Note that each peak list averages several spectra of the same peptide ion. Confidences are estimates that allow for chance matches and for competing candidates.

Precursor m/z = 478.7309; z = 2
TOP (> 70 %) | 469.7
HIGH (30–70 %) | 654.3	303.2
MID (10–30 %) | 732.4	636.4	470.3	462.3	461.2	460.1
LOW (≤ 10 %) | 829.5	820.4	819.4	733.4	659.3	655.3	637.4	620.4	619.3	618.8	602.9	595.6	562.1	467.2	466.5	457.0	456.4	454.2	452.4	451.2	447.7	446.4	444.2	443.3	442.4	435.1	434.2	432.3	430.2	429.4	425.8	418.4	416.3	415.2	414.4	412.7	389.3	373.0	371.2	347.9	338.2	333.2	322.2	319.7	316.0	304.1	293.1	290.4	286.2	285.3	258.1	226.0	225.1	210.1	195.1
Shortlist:
  HSLGGSDQR (0.99)
Mods: none | Calculated monoisotopic mass: 955.4472 Da | Explained intensity: 58% | Backbone bonds with an ion: 4 of 8 | Organism: Schizosaccharomyces pombe
Ion assignments: b2 at 225.1; y2-NH3 at 286.2; y2 at 303.2; b5-H2O at 434.2; prec-H2O++ at 469.7; y6 at 619.3; y6 13C at 620.4; b7-H2O at 636.4; b7-H2O 13C at 637.4; b7 at 654.3; b7 13C at 655.3; y7 at 732.4; y7 13C at 733.4; y8 at 819.4; y8 13C at 820.4

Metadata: Taxonomy: Schizosaccharomyces pombe. Fragmentation used: CID. Fragments were measured at unit resolution, so match them within 0.5 m/z.